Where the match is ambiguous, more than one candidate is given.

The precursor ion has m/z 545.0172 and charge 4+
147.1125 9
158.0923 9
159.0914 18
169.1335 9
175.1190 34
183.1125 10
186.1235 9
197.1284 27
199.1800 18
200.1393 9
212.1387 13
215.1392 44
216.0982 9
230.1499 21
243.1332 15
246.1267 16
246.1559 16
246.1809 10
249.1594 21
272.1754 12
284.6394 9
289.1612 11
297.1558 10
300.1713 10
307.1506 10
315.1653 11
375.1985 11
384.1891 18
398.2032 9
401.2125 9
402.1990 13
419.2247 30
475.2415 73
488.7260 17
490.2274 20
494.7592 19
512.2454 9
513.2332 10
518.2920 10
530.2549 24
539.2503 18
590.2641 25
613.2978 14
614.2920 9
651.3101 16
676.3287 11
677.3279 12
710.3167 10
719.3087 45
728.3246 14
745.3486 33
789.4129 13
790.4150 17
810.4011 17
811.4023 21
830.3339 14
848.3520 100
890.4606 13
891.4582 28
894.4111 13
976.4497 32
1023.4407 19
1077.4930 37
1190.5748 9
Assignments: 175.12 y1; 289.16 y2; 475.24 y3; 590.26 y4; 719.31 y5; 848.35 y6; 976.45 y7; 488.73 y7++; 1077.49 y8; 539.25 y8++; 1190.57 y9; 186.12 b2; 315.17 b3; 402.20 b4; 530.25 b5; 745.35 b7; 158.09 y1-NH3; 830.33 y6-H2O; 651.31 y10-H2O++; 297.16 b3-H2O; 384.19 b4-H2O; 512.25 b5-H2O; 513.23 b5-NH3; 613.30 b6-H2O; 307.15 b6-H2O++; 728.32 b7-NH3; 197.13 IT-H2O internal; 212.14 TK-H2O internal; 215.14 IT internal; 216.10 SQ internal; 230.15 TK internal; 243.13 IE internal; 159.09 Imm-W
Leading candidate: KGESQTNIEITKEEDWNR
Probability: 0.99
Modifications: none | Chemical formula: C91H145N27O35 | Share of listed intensity explained: 63% | Bonds covered: 14 of 17 | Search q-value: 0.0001 | From protein: T-complex protein 1 subunit gamma (MMYC01_209665, A0A175VQT4) | Organism: Madurella mycetomatis | Observed mass: 2176.040 Da

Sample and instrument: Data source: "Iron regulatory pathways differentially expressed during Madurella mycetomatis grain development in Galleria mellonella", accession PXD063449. Sample source (organism): Madurella mycetomatis. Sample details: strain: MM55; material: mycelia; treatment: iron limitation; time: 7 days; medium: iron-deplete yeast nitrogen base with glucose and glutamine, pH 6.5; extract: SDS lysate, FASP tryptic digest. For digestion, trypsin was used. Instrument: Q Exactive (fragmentation by HCD).